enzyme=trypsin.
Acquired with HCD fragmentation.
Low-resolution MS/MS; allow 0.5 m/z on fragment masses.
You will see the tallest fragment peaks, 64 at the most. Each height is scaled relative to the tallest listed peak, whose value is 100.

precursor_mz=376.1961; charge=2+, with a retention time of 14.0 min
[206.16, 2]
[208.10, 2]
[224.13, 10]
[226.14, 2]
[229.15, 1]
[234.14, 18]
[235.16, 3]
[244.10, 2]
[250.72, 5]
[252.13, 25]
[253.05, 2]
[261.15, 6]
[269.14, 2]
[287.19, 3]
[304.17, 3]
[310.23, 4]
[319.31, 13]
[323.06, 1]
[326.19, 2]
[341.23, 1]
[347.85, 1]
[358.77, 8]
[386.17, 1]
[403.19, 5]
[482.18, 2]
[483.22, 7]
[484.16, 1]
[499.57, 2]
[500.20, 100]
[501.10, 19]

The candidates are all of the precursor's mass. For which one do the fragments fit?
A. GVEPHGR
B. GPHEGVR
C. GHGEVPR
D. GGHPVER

It's D: GGHPVER.

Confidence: 0.99
What each peak is:
304.17  y2
403.19  y3
500.20  y4
250.72  y4++
319.31  y5++
252.13  b3
287.19  y2-NH3
483.22  y4-NH3
234.14  b3-H2O
224.13  a3
484.16  y4-NH3 iso1
501.10  y4 iso1